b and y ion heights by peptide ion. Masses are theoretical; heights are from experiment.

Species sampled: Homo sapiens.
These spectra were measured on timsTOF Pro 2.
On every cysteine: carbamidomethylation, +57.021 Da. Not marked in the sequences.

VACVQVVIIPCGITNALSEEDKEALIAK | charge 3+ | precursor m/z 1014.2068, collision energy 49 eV
```text
331.14 = 7642 "b3",
331.23 = 8071 "y3",
430.21 = 7002 "b4",
515.36 = 643 "y5",
558.27 = 7285 "b5",
657.34 = 8716 "b6",
756.41 = 714 "b7",
869.49 = 3713 "b8",
901.48 = 4570 "y17^2+",
981.50 = 8286 "y18^2+",
982.58 = 4072 "b9",
1016.56 = 3428 "y9",
1030.02 = 10000 "y19^2+",
1086.56 = 6001 "y20^2+",
1143.11 = 6572 "y21^2+",
1145.60 = 2856 "y10",
1192.64 = 6929 "y22^2+",
1232.64 = 3000 "y11",
1306.20 = 8428 "y24^2+"
```

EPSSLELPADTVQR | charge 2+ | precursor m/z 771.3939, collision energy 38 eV
```text
314.13 = 1494 "b3",
401.17 = 1814 "b4",
402.25 = 1158 "y3",
503.29 = 1677 "y4",
514.25 = 1570 "b5",
643.29 = 1342 "b6",
689.36 = 2256 "y6",
756.38 = 594 "b7",
786.41 = 10000 "y7",
853.43 = 1525 "b8",
899.49 = 2942 "y8",
924.47 = 1204 "b9",
1028.54 = 1906 "y9",
1141.62 = 1478 "y10",
1228.65 = 1250 "y11",
1315.69 = 1356 "y12"
```

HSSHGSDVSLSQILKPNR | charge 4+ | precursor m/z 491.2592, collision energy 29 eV
```text
289.16 = 5415 "y2",
354.64 = 8286 "b7^2+",
386.21 = 9258 "y3",
404.17 = 4397 "b8^2+",
447.69 = 7544 "b9^2+",
478.29 = 4536 "y8^2+",
504.23 = 5371 "b10^2+",
514.31 = 5371 "y4",
547.75 = 3843 "b11^2+",
578.35 = 4490 "y10^2+",
593.24 = 2686 "b6",
627.39 = 3796 "y5",
668.32 = 4028 "b13^2+",
708.27 = 7871 "b7",
740.48 = 10000 "y6",
757.42 = 4260 "y14^2+",
807.34 = 6157 "b8",
868.54 = 3936 "y7",
894.37 = 6387 "b9",
955.57 = 5000 "y8",
1007.45 = 1666 "b10",
1068.65 = 6621 "y9"
```

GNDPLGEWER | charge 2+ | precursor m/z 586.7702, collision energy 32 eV
```text
287.10 = 7739 "b3",
384.15 = 4326 "b4",
490.24 = 5557 "y3",
497.24 = 4761 "b5",
619.28 = 7817 "y4",
676.30 = 9126 "y5",
683.30 = 4880 "b7",
789.39 = 5713 "y6",
886.44 = 10000 "y7",
1001.47 = 4880 "y8"
```

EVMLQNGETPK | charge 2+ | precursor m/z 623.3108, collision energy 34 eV
```text
229.12 = 7241 "b2",
345.21 = 5259 "y3",
473.24 = 10000 "b4",
531.28 = 4487 "y5",
601.30 = 2563 "b5",
645.32 = 8652 "y6",
715.34 = 6538 "b6",
773.38 = 5771 "y7",
886.46 = 3269 "y8",
1017.50 = 8335 "y9"
```

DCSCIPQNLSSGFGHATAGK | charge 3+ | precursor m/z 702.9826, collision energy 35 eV
```text
276.06 = 4104 "b2",
363.10 = 3586 "b3",
376.22 = 2637 "y4",
447.26 = 1740 "y5",
523.13 = 3750 "b4",
584.32 = 3125 "y6",
623.81 = 2908 "y13^2+",
636.21 = 3235 "b5",
641.34 = 4048 "y7",
736.37 = 10000 "y15^2+",
788.40 = 1522 "y8",
792.91 = 2147 "y16^2+",
845.43 = 1848 "y9",
861.32 = 2201 "b7",
872.93 = 2854 "y17^2+",
916.44 = 2310 "y18^2+",
932.46 = 3613 "y10",
975.37 = 2988 "b8",
1019.49 = 2935 "y11",
1132.57 = 3533 "y12",
1246.62 = 815 "y13"
```

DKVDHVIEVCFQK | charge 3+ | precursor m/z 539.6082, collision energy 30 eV
```text
298.15 = 5195 "b5^2+",
422.24 = 3503 "y3",
458.22 = 4519 "b4",
518.28 = 8589 "b9^2+",
580.30 = 1978 "y9^2+",
582.27 = 10000 "y4",
595.28 = 8589 "b5",
598.29 = 7402 "b10^2+",
637.81 = 8872 "y10^2+",
681.34 = 5762 "y5",
694.35 = 3108 "b6",
810.38 = 6270 "y6",
923.47 = 4294 "y7",
1022.53 = 4407 "y8",
1035.55 = 508 "b9"
```

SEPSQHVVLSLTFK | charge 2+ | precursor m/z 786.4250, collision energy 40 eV
```text
395.23 = 6992 "y3",
595.34 = 9321 "y5",
666.28 = 10000 "b6",
708.43 = 8799 "y6",
765.35 = 4060 "b7",
807.50 = 8345 "y7",
864.42 = 3384 "b8",
906.57 = 8193 "y8",
977.51 = 4963 "b9",
1064.54 = 4661 "b10",
1258.72 = 5415 "y11"
```

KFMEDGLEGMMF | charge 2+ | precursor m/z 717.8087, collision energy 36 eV
```text
297.13 = 10000 "y2",
536.25 = 3623 "b4",
651.28 = 5371 "b5",
708.30 = 7114 "b6",
821.39 = 8589 "b7",
950.43 = 3892 "b8",
1007.45 = 5840 "b9",
1138.49 = 7988 "b10"
```

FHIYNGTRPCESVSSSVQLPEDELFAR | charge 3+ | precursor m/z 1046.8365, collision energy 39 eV
```text
398.22 = 5430 "b3",
635.35 = 5713 "y5",
732.35 = 9785 "b6",
750.38 = 5645 "y6",
976.47 = 10000 "y8",
1026.98 = 9355 "y18^2+",
1086.55 = 5288 "b9",
1089.56 = 3142 "y9",
1217.62 = 2644 "y10",
1232.59 = 7500 "y22^2+"
```

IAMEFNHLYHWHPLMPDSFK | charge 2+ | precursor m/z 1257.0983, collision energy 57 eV
```text
592.28 = 1674 "b5",
593.29 = 6611 "y5",
724.33 = 10000 "y6",
843.38 = 3713 "b7",
934.47 = 3796 "y8",
956.47 = 1470 "b8",
1256.59 = 2163 "b10",
1257.61 = 4285 "y10"
```